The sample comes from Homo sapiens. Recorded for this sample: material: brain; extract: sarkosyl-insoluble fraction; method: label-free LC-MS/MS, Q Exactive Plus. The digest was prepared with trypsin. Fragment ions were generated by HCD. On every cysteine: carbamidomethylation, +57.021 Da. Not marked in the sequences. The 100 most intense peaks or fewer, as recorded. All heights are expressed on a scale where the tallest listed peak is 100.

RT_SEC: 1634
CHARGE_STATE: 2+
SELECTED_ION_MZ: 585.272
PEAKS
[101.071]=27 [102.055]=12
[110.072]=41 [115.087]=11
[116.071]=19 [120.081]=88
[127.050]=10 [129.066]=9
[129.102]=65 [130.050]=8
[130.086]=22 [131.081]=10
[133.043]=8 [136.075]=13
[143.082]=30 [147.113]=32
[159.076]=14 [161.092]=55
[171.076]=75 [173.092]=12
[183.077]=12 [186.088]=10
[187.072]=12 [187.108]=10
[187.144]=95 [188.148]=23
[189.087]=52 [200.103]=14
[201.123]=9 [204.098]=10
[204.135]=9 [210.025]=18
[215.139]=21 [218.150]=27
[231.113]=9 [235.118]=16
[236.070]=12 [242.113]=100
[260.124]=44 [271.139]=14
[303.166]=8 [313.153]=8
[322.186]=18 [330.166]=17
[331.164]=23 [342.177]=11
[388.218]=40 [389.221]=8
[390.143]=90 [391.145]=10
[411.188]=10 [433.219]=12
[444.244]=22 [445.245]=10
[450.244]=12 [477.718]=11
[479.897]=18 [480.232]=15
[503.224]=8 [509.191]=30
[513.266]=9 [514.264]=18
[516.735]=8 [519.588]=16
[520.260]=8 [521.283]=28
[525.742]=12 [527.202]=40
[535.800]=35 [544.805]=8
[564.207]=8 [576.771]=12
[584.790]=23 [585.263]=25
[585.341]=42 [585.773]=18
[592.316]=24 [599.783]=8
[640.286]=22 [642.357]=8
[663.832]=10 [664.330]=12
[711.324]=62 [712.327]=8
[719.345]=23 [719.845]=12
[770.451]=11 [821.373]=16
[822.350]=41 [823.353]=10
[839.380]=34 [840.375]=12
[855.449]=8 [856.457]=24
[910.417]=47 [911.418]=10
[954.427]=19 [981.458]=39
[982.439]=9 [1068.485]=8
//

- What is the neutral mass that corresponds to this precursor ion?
  The calculation (m/z − 1.00728) × 2 returns 1168.529 Da.

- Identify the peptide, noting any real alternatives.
  TSAAQAIHPGCG - 0.99

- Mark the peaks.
  b3-18 (242.11); y4 (390.14); b2-18 (171.08); y7 (711.32); a2 (161.09); b2 (189.09); y9 (910.42); b3 (260.12); H immonium (110.07); y8-17 (822.35); y5 (527.20); y10 (981.46); y8 (839.38); Q immonium (101.07); b4 (331.16); y6 (640.29); int. AIH (322.19); int. AAQ (271.14); y11-18^2+ (525.74); y2 (236.07); int. QAIH (450.24); int. AAQA (342.18); y9 isotope (911.42); y8-17 isotope (823.35); y4 isotope (391.15); C(cam) immonium (133.04); y7 isotope (712.33); y11 (1068.49); b4-18 (313.15); a4 (303.17)

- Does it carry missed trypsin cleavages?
  No missed sites.

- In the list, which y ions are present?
  y2, y4, y5, y6, y7, y8, y9, y10 and y11.